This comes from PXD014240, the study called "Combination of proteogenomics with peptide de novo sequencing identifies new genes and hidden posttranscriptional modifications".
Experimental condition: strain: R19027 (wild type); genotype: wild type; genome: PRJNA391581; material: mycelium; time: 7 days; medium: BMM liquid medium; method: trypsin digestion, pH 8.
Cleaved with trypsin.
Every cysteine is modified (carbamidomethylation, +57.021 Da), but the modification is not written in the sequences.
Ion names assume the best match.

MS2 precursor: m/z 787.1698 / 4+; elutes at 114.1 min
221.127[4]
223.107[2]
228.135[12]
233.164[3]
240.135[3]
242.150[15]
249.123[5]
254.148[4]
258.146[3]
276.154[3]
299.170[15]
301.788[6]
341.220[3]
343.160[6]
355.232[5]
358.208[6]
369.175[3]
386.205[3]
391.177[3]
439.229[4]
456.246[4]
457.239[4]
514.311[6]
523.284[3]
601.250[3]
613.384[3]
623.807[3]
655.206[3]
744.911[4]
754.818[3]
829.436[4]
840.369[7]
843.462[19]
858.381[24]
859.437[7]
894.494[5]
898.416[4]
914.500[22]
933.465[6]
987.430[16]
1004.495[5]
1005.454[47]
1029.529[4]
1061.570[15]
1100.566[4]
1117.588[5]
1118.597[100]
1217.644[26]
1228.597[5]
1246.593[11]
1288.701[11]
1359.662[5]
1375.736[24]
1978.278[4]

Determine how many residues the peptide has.
Residues: 30.

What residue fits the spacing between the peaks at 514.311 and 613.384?
Subtraction gives 99.073, which matches the residue mass of valine (V) (99.068).

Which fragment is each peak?
228.135 -> internal IN, 240.135 -> b2-H2O, 242.150 -> internal IQ, 258.146 -> b2, 299.170 -> internal INA, 341.220 -> internal LIN, 343.160 -> internal AEAA, 355.232 -> internal IQL, 358.208 -> y4, 369.175 -> b3-H2O, 386.205 -> internal NALS, 514.311 -> y5, 613.384 -> y6, 623.807 -> b11^2, 744.911 -> y15^2, 829.436 -> b15^2, 840.369 -> b8-H2O, 843.462 -> y8, 858.381 -> b8, 914.500 -> y9, 987.430 -> b9-H2O, 1005.454 -> b9, 1061.570 -> y10, 1100.566 -> y11-H2O, 1118.597 -> y11, 1217.644 -> y12, 1228.597 -> b11-H2O, 1246.593 -> b11, 1288.701 -> y13, 1359.662 -> b12, 1375.736 -> y14

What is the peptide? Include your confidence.
EKEEAEAAFIQLINALSAVGFATEVRPGGK
Confidence: firm, 99%
Next best: none in contention

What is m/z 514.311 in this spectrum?
The signal at m/z 514.311 corresponds to y5, namely the last 5 residues (RPGGK), charge 1+.